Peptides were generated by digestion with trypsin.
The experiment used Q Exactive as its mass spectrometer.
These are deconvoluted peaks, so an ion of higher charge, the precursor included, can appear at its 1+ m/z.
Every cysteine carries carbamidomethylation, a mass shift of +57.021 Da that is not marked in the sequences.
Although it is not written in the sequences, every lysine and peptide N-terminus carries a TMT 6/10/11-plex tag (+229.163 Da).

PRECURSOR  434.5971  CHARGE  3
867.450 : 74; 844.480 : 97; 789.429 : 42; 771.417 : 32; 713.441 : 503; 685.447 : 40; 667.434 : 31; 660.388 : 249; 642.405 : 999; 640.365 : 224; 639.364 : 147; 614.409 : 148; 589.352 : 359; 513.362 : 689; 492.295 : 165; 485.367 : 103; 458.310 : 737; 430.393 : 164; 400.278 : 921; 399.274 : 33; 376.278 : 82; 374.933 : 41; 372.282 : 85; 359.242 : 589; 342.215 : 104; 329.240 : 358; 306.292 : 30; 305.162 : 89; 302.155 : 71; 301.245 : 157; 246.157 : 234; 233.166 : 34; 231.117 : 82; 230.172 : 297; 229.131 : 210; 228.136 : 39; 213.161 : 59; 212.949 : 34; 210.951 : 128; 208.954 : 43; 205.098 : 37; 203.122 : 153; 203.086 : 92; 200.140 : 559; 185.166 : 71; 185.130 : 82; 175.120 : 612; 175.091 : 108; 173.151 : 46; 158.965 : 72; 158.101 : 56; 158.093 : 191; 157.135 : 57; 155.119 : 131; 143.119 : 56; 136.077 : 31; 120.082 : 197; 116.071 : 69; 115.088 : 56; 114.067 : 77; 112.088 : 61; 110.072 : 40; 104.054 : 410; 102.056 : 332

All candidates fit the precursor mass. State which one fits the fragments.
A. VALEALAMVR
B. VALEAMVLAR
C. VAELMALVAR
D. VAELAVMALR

Option B, VALEAMVLAR.

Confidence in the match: almost certain, 99%
Labelled peaks: 642.405 = b4, 400.278 = b2, 458.310 = y4, 513.362 = b3, 175.120 = y1, 359.242 = y3, 713.441 = b5, 104.054 = Imm-M, 589.352 = y5, 329.240 = b1, 102.056 = Imm-E, 230.172 = cleaved tag, 660.388 = y6, 246.157 = y2, 229.131 = y2-NH3, 158.093 = y1-NH3, 301.245 = a1, 203.122 = int. MV-CO, 614.409 = a4, 175.091 = int. AM-CO, 342.215 = y3-NH3, 485.367 = a3, 844.480 = b6, 203.086 = int. AM, 372.282 = a2, 231.117 = int. MV, 185.130 = int. AL, 185.166 = int. VL-CO, 302.155 = int. AMV, 112.088 = Imm-R-NH3, 213.161 = int. VL, 157.135 = int. AL-CO, 789.429 = y7, 685.447 = a5, 771.417 = y7-H2O